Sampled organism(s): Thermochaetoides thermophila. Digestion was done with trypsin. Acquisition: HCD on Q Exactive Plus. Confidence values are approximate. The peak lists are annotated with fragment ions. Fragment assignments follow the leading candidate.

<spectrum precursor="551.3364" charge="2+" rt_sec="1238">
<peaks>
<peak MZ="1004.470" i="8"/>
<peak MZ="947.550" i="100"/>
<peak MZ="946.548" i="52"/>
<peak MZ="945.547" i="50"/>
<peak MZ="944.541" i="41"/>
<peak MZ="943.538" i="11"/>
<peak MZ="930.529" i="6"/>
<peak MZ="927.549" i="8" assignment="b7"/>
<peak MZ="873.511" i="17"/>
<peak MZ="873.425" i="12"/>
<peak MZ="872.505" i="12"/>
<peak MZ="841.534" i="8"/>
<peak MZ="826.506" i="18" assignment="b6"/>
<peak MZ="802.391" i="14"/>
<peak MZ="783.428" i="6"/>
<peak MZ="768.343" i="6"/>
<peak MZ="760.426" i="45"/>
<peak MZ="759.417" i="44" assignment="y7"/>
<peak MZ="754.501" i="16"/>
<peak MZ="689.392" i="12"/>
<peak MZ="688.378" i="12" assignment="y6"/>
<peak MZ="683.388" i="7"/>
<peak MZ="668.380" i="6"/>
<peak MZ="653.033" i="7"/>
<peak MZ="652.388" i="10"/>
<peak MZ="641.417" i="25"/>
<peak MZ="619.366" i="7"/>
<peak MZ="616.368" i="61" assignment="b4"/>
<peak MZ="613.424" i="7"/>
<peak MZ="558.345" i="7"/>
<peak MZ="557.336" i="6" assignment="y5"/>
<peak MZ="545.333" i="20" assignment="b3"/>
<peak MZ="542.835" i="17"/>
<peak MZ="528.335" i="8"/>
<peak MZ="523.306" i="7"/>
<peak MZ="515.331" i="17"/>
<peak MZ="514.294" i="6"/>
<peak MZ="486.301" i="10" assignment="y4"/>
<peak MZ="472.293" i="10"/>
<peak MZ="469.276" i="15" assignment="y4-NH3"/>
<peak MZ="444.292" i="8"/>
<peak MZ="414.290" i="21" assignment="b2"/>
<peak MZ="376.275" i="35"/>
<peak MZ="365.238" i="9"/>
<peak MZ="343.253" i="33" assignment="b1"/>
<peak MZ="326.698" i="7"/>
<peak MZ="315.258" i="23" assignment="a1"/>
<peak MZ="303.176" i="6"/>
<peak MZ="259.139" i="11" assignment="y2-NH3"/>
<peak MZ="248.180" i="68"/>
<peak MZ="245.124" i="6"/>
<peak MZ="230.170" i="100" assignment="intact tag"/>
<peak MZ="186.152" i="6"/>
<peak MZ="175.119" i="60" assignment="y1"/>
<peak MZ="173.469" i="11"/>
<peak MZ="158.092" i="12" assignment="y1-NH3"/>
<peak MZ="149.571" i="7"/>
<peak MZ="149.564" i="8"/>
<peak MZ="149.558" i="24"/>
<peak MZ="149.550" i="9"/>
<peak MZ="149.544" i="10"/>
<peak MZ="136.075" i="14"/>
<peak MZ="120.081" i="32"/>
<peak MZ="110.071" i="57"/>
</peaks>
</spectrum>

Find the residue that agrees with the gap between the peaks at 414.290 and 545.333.
Taking the difference yields 131.043, in agreement with methionine (M), residue mass 131.040.

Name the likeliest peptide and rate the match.
(+229.16)-IAMAPLTR
Confidence: confident

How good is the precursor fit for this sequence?
The calculated m/z comes out at 551.3362, for an error of +0.3 ppm.